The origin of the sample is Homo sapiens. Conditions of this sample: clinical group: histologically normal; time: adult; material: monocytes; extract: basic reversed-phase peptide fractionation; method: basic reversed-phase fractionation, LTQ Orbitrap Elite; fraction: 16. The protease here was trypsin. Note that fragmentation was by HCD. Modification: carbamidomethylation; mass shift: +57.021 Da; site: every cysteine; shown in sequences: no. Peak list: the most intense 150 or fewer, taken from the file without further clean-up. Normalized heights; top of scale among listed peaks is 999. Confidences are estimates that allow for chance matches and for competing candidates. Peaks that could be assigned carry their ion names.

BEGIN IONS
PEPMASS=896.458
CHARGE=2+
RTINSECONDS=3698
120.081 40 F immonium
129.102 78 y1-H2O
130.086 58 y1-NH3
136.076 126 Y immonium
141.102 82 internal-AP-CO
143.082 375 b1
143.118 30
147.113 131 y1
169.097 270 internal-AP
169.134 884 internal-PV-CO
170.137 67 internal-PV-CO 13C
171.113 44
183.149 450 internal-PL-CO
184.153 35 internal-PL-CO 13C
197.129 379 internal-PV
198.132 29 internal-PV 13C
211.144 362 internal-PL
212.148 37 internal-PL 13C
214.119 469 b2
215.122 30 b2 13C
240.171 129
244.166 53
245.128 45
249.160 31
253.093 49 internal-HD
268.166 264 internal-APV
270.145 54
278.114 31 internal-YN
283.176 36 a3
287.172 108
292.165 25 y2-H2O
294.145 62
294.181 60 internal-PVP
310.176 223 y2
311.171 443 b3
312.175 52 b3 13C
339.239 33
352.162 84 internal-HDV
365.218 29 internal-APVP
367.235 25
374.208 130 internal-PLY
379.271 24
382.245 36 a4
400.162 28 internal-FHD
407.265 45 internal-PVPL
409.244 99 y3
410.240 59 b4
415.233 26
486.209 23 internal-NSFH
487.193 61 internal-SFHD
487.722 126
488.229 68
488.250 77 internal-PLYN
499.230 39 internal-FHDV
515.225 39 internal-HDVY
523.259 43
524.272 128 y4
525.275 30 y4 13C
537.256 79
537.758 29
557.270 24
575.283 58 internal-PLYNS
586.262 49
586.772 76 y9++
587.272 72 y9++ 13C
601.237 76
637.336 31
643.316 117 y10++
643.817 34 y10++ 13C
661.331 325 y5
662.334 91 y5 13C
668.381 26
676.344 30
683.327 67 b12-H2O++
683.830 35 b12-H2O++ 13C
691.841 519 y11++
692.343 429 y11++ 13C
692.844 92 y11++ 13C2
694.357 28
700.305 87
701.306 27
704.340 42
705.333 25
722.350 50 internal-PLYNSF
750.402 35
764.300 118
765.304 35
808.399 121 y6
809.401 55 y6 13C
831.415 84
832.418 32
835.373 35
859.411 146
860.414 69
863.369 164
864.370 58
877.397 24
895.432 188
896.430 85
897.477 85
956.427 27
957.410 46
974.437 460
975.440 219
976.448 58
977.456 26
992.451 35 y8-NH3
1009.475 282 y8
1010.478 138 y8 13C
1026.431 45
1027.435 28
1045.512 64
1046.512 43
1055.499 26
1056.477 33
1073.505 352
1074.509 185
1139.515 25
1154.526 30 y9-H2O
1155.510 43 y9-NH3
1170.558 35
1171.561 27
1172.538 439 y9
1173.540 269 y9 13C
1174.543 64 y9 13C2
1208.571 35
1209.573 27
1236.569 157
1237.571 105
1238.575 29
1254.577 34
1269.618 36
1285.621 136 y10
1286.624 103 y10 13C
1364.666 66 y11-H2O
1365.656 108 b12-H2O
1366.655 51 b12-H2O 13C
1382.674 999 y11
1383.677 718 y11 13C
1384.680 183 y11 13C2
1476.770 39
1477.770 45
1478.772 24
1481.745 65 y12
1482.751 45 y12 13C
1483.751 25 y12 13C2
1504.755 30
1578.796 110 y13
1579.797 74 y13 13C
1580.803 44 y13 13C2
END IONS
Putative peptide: [+43.0058]-VAPVPLYNSFHDVYK
Est. probability: 0.99
Other contenders: none
Modified residues: carbamylation on the N-terminus | Elemental formula: C85H122N20O23 | Share of listed intensity explained: 71% | Cleavages seen: 13 of 14 | Source protein: Kynureninase (KYNU, Q16719) | Species: Homo sapiens